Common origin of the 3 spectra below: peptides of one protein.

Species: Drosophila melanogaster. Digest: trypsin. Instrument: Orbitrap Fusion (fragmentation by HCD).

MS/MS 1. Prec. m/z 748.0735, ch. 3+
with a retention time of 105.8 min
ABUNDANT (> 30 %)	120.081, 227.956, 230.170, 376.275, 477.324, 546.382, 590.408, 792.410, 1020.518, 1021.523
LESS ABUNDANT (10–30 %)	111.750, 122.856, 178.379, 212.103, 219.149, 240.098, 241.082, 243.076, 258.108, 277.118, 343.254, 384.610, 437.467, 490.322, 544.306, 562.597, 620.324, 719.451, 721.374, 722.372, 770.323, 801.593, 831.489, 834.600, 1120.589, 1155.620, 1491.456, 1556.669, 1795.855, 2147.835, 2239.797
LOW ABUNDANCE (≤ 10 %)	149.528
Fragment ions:
* 376.275 = y1
* 477.324 = y2
* 590.408 = y3
* 719.451 = y4
* 620.324 = b3
* 721.374 = b4
* 792.410 = b5
* 1020.518 = b7
* 240.098 = int EQ-H2O
* 258.108 = int EQ
* 277.118 = int FE
* 120.081 = immonium F
* 230.170 = intact tag
Best hit: [TMT6plex]-NFETALDVFEQEITK[TMT6plex]
Chance of being right: 99%

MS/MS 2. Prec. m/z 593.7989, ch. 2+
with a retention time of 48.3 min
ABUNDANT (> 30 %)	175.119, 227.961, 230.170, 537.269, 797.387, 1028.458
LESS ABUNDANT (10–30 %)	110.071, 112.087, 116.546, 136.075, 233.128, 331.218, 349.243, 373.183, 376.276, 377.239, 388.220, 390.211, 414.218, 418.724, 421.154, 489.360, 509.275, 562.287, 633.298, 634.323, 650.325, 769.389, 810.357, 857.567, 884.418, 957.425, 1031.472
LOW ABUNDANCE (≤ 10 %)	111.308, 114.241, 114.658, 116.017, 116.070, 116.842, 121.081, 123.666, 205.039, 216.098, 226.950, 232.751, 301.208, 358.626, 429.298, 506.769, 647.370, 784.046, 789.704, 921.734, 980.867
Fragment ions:
* 175.119 = y1
* 390.211 = y3
* 650.325 = y5
* 810.357 = y6
* 377.239 = b1
* 537.269 = b2
* 634.323 = b3
* 797.387 = b4
* 884.418 = b5
* 373.183 = y3-NH3
* 633.298 = y5-NH3
* 349.243 = a1
* 509.275 = a2
* 769.389 = a4
* 421.154 = int C[Carbamidomethyl]PY
* 112.087 = immonium R-NH3
* 136.075 = immonium Y
* 230.170 = intact tag
Best hit: [TMT6plex]-FC[Carbamidomethyl]PYSQR
Chance of being right: 99%

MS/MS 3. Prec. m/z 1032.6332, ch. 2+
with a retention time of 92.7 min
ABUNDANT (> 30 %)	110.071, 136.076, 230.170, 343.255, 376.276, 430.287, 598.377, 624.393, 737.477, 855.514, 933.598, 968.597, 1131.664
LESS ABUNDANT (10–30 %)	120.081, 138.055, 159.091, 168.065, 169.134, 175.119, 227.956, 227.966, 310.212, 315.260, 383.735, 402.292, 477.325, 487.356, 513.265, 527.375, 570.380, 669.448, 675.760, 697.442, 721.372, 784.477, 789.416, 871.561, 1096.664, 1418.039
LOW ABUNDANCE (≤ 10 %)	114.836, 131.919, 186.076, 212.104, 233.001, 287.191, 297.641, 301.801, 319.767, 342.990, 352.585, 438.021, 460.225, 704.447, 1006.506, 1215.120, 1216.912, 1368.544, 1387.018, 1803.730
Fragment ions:
* 376.276 = y1
* 477.325 = y2
* 624.393 = y3
* 737.477 = y4
* 933.598 = y6
* 1096.664 = y7
* 343.255 = b1
* 430.287 = b2
* 598.377 = b4
* 697.442 = b5
* 784.477 = b6
* 855.514 = b7
* 968.597 = b8
* 1131.664 = b9
* 315.260 = a1
* 402.292 = a2
* 570.380 = a4
* 669.448 = a5
* 310.212 = int PVL
* 120.081 = immonium F
* 136.076 = immonium Y
* 230.170 = intact tag
Best hit: [TMT6plex]-LSPAVSAIYPVLFTK[TMT6plex]
Chance of being right: 99%

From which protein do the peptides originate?
LD27185p (GstO2, Q7K206).

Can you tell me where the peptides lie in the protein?
FCPYSQR (47-53), LSPAVSAIYPVLFTK (140-154), NFETALDVFEQEITK (163-177).

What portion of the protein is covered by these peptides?
Residue count: 37 covered of 267 total (14%).